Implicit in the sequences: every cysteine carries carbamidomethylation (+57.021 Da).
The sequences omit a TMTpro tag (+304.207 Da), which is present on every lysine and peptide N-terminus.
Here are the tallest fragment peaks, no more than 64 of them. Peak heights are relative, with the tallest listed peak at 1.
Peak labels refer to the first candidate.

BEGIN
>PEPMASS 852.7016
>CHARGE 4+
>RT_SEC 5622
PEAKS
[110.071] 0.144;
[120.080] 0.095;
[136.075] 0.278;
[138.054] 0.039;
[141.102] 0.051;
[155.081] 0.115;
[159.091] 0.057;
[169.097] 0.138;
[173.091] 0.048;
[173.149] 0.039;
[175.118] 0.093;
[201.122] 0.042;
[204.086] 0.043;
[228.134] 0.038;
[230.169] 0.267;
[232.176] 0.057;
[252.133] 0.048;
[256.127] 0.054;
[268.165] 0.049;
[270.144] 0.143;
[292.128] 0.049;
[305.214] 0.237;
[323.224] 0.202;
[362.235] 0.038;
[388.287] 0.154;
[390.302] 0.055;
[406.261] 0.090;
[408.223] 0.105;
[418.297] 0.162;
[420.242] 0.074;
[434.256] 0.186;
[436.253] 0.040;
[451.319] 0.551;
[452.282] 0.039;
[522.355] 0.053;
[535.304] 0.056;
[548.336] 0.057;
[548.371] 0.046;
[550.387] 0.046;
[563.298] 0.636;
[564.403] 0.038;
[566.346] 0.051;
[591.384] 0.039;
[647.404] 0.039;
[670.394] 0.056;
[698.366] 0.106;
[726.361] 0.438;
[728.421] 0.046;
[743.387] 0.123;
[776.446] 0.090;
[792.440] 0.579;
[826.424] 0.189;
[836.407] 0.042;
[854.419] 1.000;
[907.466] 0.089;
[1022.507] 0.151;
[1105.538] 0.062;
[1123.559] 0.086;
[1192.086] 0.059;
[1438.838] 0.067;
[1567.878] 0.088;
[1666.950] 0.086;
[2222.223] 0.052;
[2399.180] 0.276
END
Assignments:
451.319 → y1 +K
566.346 → y2 +D
792.440 → y4 +PE
907.466 → y5 +D
670.394 → y6++ +K
1438.838 → y7 +V
1567.878 → y8 +E
1666.950 → y9 +V
434.256 → b1 +E
563.298 → b2 +E
726.361 → b3 +Y
854.419 → b4 +Q
1022.507 → b6 +PA
1123.559 → b7 +T
548.336 → y2-H2O
836.407 → b4-H2O
1105.538 → b7-H2O
406.261 → a1
535.304 → a2
698.366 → a3
826.424 → a4
141.102 → internal-PA-CO
155.081 → internal-PG
169.097 → internal-PA
173.091 → internal-AT
228.134 → internal-GLG
252.133 → internal-PAT-H2O
256.127 → internal-TPG
268.165 → internal-PGL
270.144 → internal-PAT
292.128 → internal-YQ
647.404 → internal-VKD
776.446 → internal-EVKD
120.080 → imm(F)
136.075 → imm(Y)
305.214 → tag ion
Best hit: EEYQPATPGLGM[Oxidation]FVEVKDPEDK (98%)
Elemental formula: C134[13C]21H242N28[15N]6O48S
Precursor mass error: -0.4 ppm
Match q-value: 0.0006
From protein: Transmembrane emp24 domain-containing protein 9 (Tmed9, Q99KF1)
Protein's organism: Mus musculus

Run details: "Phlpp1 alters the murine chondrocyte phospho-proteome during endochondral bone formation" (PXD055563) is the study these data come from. The sample comes from Mus musculus. Conditions of this sample: material: chondrocytes; extract: total protein (unenriched); fraction: 10. Proteins were digested with trypsin. The mass spectrometer was Orbitrap Fusion Lumos.